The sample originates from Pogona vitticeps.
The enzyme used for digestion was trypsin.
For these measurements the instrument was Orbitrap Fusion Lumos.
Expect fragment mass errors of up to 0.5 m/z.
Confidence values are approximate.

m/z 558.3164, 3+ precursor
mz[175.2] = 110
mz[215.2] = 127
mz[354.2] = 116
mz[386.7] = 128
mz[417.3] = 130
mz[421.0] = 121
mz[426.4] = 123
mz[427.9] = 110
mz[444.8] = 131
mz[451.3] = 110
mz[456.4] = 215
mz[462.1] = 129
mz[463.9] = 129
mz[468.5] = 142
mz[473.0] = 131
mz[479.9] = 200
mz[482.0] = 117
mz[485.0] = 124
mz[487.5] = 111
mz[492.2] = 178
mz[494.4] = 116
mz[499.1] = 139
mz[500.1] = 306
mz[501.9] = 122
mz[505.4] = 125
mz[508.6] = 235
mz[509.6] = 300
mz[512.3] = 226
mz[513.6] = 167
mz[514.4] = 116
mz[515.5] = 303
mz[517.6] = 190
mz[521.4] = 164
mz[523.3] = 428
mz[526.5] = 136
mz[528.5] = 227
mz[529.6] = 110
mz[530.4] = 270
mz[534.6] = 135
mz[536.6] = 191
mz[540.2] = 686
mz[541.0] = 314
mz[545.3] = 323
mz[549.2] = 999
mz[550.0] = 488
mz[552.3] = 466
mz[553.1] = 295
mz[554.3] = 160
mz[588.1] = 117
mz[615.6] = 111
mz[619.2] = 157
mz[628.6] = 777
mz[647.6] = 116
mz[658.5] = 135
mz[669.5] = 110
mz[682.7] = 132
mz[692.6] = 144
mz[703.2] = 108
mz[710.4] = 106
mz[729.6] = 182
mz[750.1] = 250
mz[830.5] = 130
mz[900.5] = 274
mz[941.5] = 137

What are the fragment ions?
628.6 -> b6 or y11^2; 523.3 -> y9^2; 545.3 -> y4; 515.5 -> b5; 750.1 -> b14^2 or y13^2; 508.6 -> b10^2; 528.5 -> y4-NH3; 479.9 -> y8^2; 729.6 -> y6; 692.6 -> y12^2; 658.5 -> y5; 473.0 -> b9^2; 417.3 -> y3; 830.5 -> y7; 175.2 -> b2 or y1

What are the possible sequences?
{"SSDKPLSKTALKNQR": "secure, 99%"}

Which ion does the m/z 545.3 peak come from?
m/z 545.3 = y4; the last 4 residues (KNQR), charge 1+.

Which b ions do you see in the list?
b5, b9 and b10.